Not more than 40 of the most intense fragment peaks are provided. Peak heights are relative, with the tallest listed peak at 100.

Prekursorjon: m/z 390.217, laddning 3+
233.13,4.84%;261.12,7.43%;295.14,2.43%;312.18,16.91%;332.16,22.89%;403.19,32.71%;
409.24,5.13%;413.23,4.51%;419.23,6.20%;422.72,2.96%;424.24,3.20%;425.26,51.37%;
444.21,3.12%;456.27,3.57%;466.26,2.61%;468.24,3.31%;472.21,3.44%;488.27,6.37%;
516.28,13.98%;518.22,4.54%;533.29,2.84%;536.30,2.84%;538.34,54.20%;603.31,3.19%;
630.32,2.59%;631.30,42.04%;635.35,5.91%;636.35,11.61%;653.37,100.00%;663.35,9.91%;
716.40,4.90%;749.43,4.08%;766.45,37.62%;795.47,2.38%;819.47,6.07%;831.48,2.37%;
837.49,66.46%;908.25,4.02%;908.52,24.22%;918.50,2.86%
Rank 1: PYAAIDLIHR (confidence 99%)
PTMs: none
Chemical formula: C54H85N15O14
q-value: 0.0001
From protein: Zinc finger CHCC-type domain-containing protein (PDIGIT_LOCUS2939, A0A9W4U601)
Precursor neutral mass: 1167.629 Da
Peak labels: [(653.37, "y5"), (837.49, "y7"), (538.34, "y4"), (425.26, "y3"), (631.30, "b6"), (766.45, "y6"), (403.19, "b4"), (908.52, "y8"), (332.16, "b3"), (312.18, "y2"), (516.28, "b5"), (636.35, "y5-NH3"), (261.12, "b2"), (819.47, "y7-H2O"), (635.35, "y5-H2O"), (233.13, "a2"), (749.43, "y6-NH3"), (603.31, "a6"), (536.30, "y9++"), (295.14, "y2-NH3")]

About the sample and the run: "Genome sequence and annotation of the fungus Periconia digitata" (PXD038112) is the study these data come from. Species: Periconia digitata. The sample: strain: Y3 (CNCM I-4278); material: mycelium. The proteins had been digested by trypsin. The mass spectrometer used for acquisition was timsTOF Pro.